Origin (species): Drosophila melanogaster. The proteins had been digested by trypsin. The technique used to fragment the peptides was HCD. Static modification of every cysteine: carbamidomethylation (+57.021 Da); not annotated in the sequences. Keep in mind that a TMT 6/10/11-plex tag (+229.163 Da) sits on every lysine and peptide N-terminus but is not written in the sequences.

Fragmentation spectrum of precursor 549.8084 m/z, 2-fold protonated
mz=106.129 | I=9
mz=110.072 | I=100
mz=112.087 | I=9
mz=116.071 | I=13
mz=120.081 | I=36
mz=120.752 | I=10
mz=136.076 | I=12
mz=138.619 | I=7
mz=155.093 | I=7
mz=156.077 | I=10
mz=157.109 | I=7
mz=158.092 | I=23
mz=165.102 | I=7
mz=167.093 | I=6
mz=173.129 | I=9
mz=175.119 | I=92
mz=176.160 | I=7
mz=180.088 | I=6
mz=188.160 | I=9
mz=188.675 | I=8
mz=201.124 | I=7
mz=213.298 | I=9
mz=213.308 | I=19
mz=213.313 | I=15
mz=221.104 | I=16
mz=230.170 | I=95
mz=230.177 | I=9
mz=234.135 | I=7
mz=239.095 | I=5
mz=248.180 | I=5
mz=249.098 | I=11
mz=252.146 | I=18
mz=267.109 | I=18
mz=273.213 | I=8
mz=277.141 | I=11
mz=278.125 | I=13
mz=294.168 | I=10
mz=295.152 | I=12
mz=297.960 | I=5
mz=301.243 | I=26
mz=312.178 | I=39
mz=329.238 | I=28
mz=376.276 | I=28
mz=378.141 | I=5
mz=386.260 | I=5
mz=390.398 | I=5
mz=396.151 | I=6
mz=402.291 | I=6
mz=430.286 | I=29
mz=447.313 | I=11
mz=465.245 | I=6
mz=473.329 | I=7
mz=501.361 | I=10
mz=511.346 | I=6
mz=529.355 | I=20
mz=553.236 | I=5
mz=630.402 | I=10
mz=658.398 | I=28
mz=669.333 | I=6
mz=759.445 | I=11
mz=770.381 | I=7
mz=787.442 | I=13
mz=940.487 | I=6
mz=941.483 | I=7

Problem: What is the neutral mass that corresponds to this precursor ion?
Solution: (m/z − 1.00728) × 2 = 1097.602 Da.

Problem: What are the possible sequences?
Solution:
* VTVEEHR, near certain

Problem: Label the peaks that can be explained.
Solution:
ion	m/z
immonium H	110.072
immonium R-NH3	112.087
y1-H2O	157.109
y1-NH3	158.092
internal TV-CO	173.129
y1	175.119
internal TV	201.124
tag ion	230.170
internal EH-H2O	249.098
internal EH	267.109
y2-H2O	294.168
y2-NH3	295.152
a1	301.243
y2	312.178
b1	329.238
internal EEH-H2O	378.141
internal EEH	396.151
a2	402.291
b2	430.286
a3	501.361
b3-H2O	511.346
b3	529.355
y4-NH3	553.236
a4	630.402
b4	658.398
y5	669.333
a5	759.445
y6	770.381
b5	787.442

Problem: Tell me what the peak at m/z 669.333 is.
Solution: For m/z 669.333, the assignment is y5: the last 5 residues (VEEHR), charge 1+.

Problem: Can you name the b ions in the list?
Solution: b1, b2, b3, b4 and b5.